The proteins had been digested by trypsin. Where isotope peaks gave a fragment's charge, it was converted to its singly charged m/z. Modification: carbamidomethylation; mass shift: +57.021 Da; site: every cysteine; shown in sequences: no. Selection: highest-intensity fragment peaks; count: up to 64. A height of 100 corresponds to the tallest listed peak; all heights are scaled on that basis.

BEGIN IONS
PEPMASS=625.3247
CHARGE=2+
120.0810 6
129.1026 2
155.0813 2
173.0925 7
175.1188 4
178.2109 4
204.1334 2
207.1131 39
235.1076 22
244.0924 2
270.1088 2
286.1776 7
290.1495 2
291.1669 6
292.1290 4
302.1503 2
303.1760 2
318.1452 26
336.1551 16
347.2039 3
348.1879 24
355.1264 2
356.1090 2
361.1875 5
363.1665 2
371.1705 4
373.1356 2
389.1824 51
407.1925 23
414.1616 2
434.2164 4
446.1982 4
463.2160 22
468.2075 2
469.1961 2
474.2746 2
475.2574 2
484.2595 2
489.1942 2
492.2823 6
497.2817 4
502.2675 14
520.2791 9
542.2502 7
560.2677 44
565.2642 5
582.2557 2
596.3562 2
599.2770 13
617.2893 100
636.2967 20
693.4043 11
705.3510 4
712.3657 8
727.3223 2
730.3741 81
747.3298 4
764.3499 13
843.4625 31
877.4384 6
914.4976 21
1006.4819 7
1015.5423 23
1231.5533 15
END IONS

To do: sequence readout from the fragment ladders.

At charge 2+, a precursor m/z of 625.3247 gives a neutral mass of 1248.635 Da.

y series | from C-terminus | start H2O + H+ (19.018):
y2 204.1334: +185.1156 = possibly G + K
y3 291.1669: +87.0335 = S
y4 348.1879: +57.0210 = G
y5 463.2160: +115.0281 = a mass that would fit D
y6 560.2677: +97.0517 = P
y7 617.2893: +57.0216 = G
y8 730.3741: +113.0848 = L/I
y9 843.4625: +113.0884 = L/I
y10 914.4976: +71.0351 = A
y11 1015.5423: +101.0447 = T
Delta mass, final y ion to intact peptide (MH+): 234.10 = possibly A + Y, or F + S, or H + P

Starting from a proton (1.007), the b series reads from the N-terminus:
b2 235.1076: +234.1003 = possibly A + Y, or F + S, or H + P
b3 336.1551: +101.0475 = T
b4 407.1925: +71.0374 = A
b5 520.2791: +113.0866 = L/I

These singly charged ions give only part of the sequence: <gap 234.1003>TALLGP<gap 115.0281>GS<gap 185.1156>. Leu and Ile weigh the same, so both are written L.

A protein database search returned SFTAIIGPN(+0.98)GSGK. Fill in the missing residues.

The gap of 234.1003 is SF, calculated 234.100.
The gap of 115.0281 is N(+0.98), calculated 115.027.
The gap of 185.1156 is GK, calculated 185.116.
Total: 1248.635 Da calculated, 1248.635 Da from the precursor.

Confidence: 99%
Fragment assignments:
- 204.1334: y2
- 291.1669: y3
- 348.1879: y4
- 463.2160: y5
- 560.2677: y6
- 617.2893: y7
- 730.3741: y8
- 843.4625: y9
- 914.4976: y10
- 1015.5423: y11
- 235.1076: b2
- 336.1551: b3
- 407.1925: b4
- 520.2791: b5
- 129.1026: y1-H2O
- 599.2770: y7-H2O
- 712.3657: y8-H2O
- 318.1452: b3-H2O
- 389.1824: b4-H2O
- 502.2675: b5-H2O
- 207.1131: a2
- 492.2823: a5
- 155.0813: GP internal
- 173.0925: TA internal
- 270.1088: GPN(+0.98) internal
- 286.1776: TAI internal
- 414.1616: PN(+0.98)GSG internal
- 120.0810: immonium F